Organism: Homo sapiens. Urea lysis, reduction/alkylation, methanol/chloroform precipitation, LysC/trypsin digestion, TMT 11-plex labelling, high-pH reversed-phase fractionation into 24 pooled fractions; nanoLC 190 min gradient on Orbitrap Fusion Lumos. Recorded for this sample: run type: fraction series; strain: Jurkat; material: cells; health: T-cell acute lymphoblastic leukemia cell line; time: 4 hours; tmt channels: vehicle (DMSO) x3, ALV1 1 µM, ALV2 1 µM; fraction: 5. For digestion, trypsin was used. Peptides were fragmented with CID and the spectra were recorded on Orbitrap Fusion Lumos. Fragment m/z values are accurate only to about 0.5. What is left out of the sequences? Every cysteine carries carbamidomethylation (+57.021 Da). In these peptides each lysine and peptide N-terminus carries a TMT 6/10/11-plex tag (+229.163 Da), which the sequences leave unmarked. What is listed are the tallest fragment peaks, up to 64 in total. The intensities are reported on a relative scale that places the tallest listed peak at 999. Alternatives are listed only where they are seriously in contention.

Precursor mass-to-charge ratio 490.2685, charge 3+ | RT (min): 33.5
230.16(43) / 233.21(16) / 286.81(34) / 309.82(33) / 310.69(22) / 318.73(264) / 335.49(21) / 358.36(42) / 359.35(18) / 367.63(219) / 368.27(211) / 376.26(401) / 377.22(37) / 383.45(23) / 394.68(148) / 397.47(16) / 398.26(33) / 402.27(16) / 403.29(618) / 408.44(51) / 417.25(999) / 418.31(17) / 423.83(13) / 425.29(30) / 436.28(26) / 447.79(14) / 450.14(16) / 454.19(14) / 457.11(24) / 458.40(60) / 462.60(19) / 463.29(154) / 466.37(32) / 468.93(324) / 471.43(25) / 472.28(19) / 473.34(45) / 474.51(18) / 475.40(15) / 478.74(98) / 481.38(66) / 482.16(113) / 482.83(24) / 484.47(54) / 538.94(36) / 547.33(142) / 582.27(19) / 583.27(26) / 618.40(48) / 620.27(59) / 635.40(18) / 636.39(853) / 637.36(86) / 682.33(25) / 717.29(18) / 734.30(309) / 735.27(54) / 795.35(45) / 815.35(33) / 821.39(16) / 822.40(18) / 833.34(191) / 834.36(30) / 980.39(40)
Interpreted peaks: 376.26 = y1 +K, 636.39 = y3 +M(+15.99)L, 318.73 = y3++, 368.27 = y4++ +V, 425.29 = y5++ +N, 473.34 = b2 +NE, 620.27 = b3 +M(+15.99), 734.30 = b4 +N, 367.63 = b4++, 833.34 = b5 +V, 417.25 = b5++, 980.39 = b6 +M(+15.99), 547.33 = b7++ +L, 618.40 = y3-H2O, 815.35 = b5-H2O, 482.16 = b6-H2O++ or b6-NH3++, 377.22 = y1 M+1, 474.51 = b2 M+1, 637.36 = y3 M+1, 735.27 = b4 M+1, 834.36 = b5 M+1
Peptide: NEM(+15.99)NVM(+15.99)LK
Confidence in the match: almost certain
Calculated monoisotopic mass: 1467.7831 Da | Intensity explained: 64% | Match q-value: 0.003 | Source protein: Inositol monophosphatase 1 (IMPA1, P29218) | Species: Homo sapiens | Order not fixed by the main ion series: N1-E2